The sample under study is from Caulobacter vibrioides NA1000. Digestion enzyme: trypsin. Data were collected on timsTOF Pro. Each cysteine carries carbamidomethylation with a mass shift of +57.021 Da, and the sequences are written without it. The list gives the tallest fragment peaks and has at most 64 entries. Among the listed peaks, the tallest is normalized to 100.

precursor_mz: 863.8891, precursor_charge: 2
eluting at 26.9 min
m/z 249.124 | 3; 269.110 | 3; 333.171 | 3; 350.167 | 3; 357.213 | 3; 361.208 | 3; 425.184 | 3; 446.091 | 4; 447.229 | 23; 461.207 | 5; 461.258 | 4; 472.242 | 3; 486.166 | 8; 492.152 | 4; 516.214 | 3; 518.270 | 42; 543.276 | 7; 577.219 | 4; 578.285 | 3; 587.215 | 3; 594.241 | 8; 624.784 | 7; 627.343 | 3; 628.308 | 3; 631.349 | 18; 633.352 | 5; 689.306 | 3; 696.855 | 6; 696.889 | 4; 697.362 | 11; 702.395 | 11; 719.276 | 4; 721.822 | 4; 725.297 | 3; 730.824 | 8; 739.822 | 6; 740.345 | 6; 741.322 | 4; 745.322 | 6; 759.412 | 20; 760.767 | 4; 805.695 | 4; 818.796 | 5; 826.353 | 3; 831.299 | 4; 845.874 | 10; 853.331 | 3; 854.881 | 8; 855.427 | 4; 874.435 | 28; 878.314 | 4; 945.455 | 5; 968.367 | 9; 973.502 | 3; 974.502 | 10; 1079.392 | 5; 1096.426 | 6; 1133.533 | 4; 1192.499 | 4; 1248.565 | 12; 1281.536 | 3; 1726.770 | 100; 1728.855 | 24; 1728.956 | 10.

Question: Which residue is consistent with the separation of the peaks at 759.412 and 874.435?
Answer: With a residue mass of 115.027, aspartate (D) matches the gap of 115.023.

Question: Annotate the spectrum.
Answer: 447.229 y4 | 518.270 y5 +A | 631.349 y6 +I | 702.395 y7 +A | 759.412 y8 +G | 874.435 y9 +D | 973.502 y10 +V | 1133.533 y11 +C | 1248.565 y12 +D | 624.784 y12^2+ | 689.306 y13^2+ +Q[+0.9840] | 739.822 y14^2+ +T | 249.124 b2 +FT | 350.167 b3 +T | 594.241 b5 +Q[+0.9840]D | 853.331 b7 +CV | 968.367 b8 +D | 1096.426 b10 +GA | 730.824 y14-H2O^2+ | 461.207 b4-H2O | 577.219 b5-NH3 | 1079.392 b10-NH3 | 1192.499 b11-NH3 | 854.881 precursor-H2O^2+ | 1726.770 precursor

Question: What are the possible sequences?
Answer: FTTQ[+0.9840]DCVDGAIASANR
Match probability: 99%

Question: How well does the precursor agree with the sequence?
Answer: Compared with the calculated m/z (863.8887), the error amounts to +0.5 ppm.

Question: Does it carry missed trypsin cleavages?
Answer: Missed sites: 0.

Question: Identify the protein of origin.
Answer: UrcA family protein (CCNA_03896, A0A0H3IA78), residues 59 to 74.